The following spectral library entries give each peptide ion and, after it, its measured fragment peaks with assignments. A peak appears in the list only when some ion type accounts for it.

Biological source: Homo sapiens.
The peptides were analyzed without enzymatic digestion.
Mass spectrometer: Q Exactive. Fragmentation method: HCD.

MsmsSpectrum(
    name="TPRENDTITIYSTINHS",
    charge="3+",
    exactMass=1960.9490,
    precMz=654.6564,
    msms=[(814.365, 100, "b7"), (821.375, 86, "y7"), (1010.488, 84, "b9-H2O"), (187.144, 74, "int(TI-CO)"), (658.313, 62, "y6"), (136.076, 61, "Imm-Y"), (243.109, 58, "y2"), (713.321, 54, "b6"), (505.747, 51, "b9-H2O^2"), (927.451, 44, "b8"), (357.152, 42, "y3"), (796.353, 38, "b7-H2O"), (1028.497, 36, "b9"), (398.685, 35, "b7-H2O^2"), (215.139, 34, "int(TI)"), (407.689, 26, "b7^2"), (514.757, 25, "b9^2"), (571.288, 24, "y5"), (1035.512, 24, "y9"), (252.108, 23, "int(NH)"), (225.097, 20, "y2-H2O"), (553.277, 20, "y5-H2O"), (1141.594, 20, "b10"), (641.290, 18, "y6-NH3"), (470.228, 18, "y4"), (197.128, 16, "int(TI-H2O)"), (899.454, 15, "a8"), (455.225, 15, "b8-H2O^2"), (340.124, 14, "y3-NH3"), (909.442, 14, "b8-H2O"), (934.467, 14, "y8"), (804.361, 13, "y7-NH3"), (554.261, 12, "y5-NH3"), (562.290, 12, "b10-H2O^2")]
)
Conf.: 99%